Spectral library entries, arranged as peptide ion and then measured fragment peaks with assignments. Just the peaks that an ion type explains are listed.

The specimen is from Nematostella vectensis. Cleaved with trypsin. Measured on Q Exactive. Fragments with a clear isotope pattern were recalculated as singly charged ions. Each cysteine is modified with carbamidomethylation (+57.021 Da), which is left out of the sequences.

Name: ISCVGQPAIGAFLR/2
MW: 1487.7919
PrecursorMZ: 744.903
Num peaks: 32
120.080 3 F immonium
133.043 13 C(cam) immonium
169.097 2 int. PA
173.129 2 a2
175.119 5 y1
186.087 2 int. GQ
201.123 4 b2
226.118 3 int. QP
232.111 10 int. CV-CO
248.070 6 int. SC
260.106 6 int. CV
285.155 3 int. VGQ
288.202 2 y2
343.143 22 b3-H2O
347.139 4 int. SCV
361.153 8 b3
404.158 2 int. SCVG
432.228 2 a4
435.272 2 y3
445.185 3 int. CVGQ
460.222 2 b4
563.330 13 y5
627.295 2 b6-H2O
645.299 3 b6
676.411 2 y6
747.448 2 y7
827.469 2 y8-NH3
844.502 100 y8
972.561 9 y9
1012.556 7 y10-NH3
1029.583 51 y10
1128.652 12 y11
Match confidence: 99%

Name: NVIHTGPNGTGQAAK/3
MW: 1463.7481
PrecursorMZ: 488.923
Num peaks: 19
101.072 7 Q immonium
110.071 28 H immonium
129.102 30 y1-H2O
130.087 10 y1-NH3
147.113 21 y1
186.124 100 a2
214.118 18 b2
218.150 19 y2
239.115 7 int. HT
251.151 58 int. IH
289.185 7 y3
352.199 5 int. IHT
474.267 39 y5
575.319 8 y6
632.331 17 y7
900.450 15 y10
984.471 6 y11-NH3
1001.498 22 y11
1138.550 23 y12
Match confidence: 99%

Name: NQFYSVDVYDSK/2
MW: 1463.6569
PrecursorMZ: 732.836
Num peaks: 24
120.081 19 F immonium
129.102 14 y1-H2O
130.085 4 y1-NH3
136.076 17 Y immonium
147.113 10 y1
187.107 3 int. SV
215.112 5 a2
216.133 4 y2-H2O
225.097 4 b2-H2O
226.082 50 b2-NH3
234.145 28 y2
243.109 100 b2
302.137 5 int. SVD
349.171 17 y3
373.150 17 b3-NH3
390.177 48 b3
401.203 6 int. SVDV
512.235 35 y4
611.303 21 y5
726.330 35 y6
825.395 17 y7
912.430 56 y8
1075.492 58 y9
1222.562 58 y10
Match confidence: 99%

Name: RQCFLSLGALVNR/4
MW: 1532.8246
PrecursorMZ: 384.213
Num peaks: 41
112.087 3 R-NH3 immonium
120.081 100 F immonium
133.043 7 C(cam) immonium
157.109 5 y1-H2O
158.092 6 y1-NH3
171.113 5 int. LG
173.129 66 int. LS-CO
175.119 29 y1
183.113 3 int. LS-H2O
194.619 4 y3 2+
201.123 18 int. LS
223.102 16 b3 2+
242.150 8 int. LGA
258.145 9 int. SLG
272.135 25 y2-NH3
285.167 20 b2
289.162 59 y2
313.175 6 y11 4+
329.181 5 int. SLGA
371.202 6 y3-NH3
388.230 89 y3
417.203 16 a3
428.172 3 b3-NH3
445.197 67 b3
481.749 6 b8 2+
501.315 28 y4
564.271 38 a4
572.350 14 y5
592.266 45 b4
612.347 3 y6-NH3
629.372 88 y6
677.351 3 a5
705.350 11 b5
742.455 10 y7
774.371 29 b6-H2O
792.380 33 b6
829.490 14 y8
887.452 5 b7-H2O
962.484 26 b8
1005.523 8 a9
1033.526 9 b9
Match confidence: 99%

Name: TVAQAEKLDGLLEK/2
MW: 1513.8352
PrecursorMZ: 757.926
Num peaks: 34
129.102 27 y1-H2O
130.086 12 y1-NH3
147.112 23 y1
173.129 75 a2
200.103 16 int. AQ
201.123 47 b2
254.150 2 b3-H2O
258.144 19 y2-H2O
271.140 2 int. AQA
272.159 11 b3
276.155 13 y2
284.197 2 int. GLL
389.240 11 y3
400.221 6 b4
453.247 3 b5-H2O
471.259 7 b5
558.318 6 y10 2+
559.346 23 y5
674.375 14 y6
707.408 2 y13 2+
728.400 3 b7
749.421 7 p-NH3 2+
769.458 2 y7-H2O
787.457 20 y7
841.474 3 b8
915.558 7 y8
956.506 5 b9
1044.590 12 y9
1115.631 28 y10
1126.603 2 b11
1226.670 6 y11-NH3
1243.692 11 y11
1296.706 2 y12-H2O
1314.726 100 y12
Match confidence: 99%